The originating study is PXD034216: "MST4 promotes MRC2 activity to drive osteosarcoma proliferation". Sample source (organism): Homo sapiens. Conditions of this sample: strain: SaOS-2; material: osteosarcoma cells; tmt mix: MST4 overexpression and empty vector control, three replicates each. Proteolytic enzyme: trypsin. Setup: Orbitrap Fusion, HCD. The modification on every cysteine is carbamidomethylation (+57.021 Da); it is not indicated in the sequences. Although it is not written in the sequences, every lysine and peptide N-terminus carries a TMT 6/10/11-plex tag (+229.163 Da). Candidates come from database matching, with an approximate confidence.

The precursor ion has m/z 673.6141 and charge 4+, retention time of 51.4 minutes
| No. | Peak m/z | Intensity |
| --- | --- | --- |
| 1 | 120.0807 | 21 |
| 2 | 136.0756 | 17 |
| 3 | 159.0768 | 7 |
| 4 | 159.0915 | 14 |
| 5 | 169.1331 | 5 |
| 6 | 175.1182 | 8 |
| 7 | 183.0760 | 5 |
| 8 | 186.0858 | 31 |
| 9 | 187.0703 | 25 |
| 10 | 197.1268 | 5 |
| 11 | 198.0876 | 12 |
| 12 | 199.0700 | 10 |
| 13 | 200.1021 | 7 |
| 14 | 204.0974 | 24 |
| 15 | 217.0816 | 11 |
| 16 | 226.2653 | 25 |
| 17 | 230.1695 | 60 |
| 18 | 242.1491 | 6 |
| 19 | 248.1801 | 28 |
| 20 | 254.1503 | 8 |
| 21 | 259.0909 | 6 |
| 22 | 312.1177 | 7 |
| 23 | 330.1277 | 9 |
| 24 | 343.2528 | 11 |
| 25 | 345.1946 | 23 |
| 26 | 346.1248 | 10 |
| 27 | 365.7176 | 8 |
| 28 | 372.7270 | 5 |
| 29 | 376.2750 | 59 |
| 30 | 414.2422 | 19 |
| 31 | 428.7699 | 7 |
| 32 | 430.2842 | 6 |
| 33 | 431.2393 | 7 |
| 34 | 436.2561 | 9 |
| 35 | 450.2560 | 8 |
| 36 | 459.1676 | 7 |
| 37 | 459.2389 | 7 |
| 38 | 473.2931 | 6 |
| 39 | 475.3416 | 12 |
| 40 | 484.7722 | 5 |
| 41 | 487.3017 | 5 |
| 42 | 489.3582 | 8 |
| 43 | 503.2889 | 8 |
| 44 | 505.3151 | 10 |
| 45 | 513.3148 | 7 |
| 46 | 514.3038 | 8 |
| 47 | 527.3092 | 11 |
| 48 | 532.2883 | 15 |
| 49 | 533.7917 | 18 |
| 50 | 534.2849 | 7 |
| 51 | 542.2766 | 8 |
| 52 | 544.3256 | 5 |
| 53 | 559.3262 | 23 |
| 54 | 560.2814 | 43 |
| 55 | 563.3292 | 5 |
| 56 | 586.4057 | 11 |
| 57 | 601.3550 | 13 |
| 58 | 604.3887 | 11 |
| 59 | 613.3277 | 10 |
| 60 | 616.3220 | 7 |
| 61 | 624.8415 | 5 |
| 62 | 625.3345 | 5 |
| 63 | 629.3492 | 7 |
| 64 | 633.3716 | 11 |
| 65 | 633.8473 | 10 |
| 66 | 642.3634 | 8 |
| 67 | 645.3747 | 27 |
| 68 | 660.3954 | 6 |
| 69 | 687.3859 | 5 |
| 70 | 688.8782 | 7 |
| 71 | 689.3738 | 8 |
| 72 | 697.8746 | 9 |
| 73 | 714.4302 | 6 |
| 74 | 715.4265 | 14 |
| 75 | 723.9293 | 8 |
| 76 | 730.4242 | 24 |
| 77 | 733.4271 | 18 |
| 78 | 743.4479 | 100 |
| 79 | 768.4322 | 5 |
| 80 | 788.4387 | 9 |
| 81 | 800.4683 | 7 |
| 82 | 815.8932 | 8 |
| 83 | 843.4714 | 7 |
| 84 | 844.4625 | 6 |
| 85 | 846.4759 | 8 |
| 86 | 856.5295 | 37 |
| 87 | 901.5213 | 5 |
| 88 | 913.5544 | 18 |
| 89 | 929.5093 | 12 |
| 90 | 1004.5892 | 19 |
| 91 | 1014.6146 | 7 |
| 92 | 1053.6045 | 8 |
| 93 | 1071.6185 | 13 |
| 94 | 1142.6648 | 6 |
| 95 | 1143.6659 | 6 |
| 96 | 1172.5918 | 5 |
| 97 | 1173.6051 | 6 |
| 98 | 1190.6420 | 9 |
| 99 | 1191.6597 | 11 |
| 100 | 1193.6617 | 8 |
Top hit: LSQLEEHLSQLQDNPPQEK
Certainty: firm, 99%
Modified residues: only the fixed ones
Chemical formula: C111[13C]8H193N29[15N]2O39
Mass error: -0.3 ppm
Explained intensity: 23%
Backbone bonds with an ion: 12 of 18
Protein: Nuclear mitotic apparatus protein 1 (NUMA1, Q14980)
Residues: 387-405
Protein's organism: Homo sapiens
Observed mass: 2690.427 Da
Annotated peaks: 376.28: y1; 505.32: y2; 633.37: y3; 730.42: y4; 365.72: y4^2; 414.24: y5^2; 343.25: b1; 430.28: b2; 800.47: b5; 929.51: b6; 533.79: b7^2; 633.85: b9^2; 697.87: b10^2; 487.30: y2-H2O; 624.84: b9-H2O^2; 625.33: b9-NH3^2; 688.88: b10-H2O^2; 901.52: a6; 230.17: intact tag; 689.37: b10-H2O^2 iso1